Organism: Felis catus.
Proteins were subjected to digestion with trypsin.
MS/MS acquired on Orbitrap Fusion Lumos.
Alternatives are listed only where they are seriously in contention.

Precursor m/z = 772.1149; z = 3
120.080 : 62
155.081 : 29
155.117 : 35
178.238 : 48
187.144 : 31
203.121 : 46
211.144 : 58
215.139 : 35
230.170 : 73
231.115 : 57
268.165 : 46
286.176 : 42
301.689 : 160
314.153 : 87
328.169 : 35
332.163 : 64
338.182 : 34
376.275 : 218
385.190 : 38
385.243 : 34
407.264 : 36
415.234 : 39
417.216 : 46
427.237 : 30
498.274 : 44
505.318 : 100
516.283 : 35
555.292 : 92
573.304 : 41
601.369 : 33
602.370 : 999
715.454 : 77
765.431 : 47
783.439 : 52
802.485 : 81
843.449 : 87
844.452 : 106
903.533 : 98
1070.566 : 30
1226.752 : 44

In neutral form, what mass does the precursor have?
M = (m/z − 1.00728) × 3 = 2313.323 Da.

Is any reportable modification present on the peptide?
Yes, it has a TMT 6/10/11-plex tag on K20.

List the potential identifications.
VMTIAPGLFGTPLLTSLPEK[+229.1629] (0.98)

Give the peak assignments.
ion	m/z
y3	602.37
y1	376.28
y3^2	301.69
y2	505.32
y6	903.53
b3-H2O	314.15
y5	802.49
y4	715.45
tag ion	230.17
b3	332.16
Imm-F	120.08
internal PL	211.14
b2	231.12
b8	783.44
b8-H2O	765.43
internal MTIA	417.22
internal PGL	268.17
a2	203.12
y9	1226.75
b5-H2O	498.27
internal TIA	286.18
internal PGLFGT	573.30
internal PGLF	415.23
internal TI	215.14
b5	516.28
internal TI-CO	187.14
b4-H2O	427.24
b11-H2O	1070.57
internal PG	155.08

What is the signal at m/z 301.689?
m/z 301.689 corresponds to y3^2, i.e. the last 3 residues (PEK), charge 2+.

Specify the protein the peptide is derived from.
Ketoreductase domain-containing protein (HSD17B10, A0ABI7W894), residues 193 to 212.

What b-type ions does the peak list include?
b2, b3, b5 and b8.

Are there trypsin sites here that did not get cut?
There are none.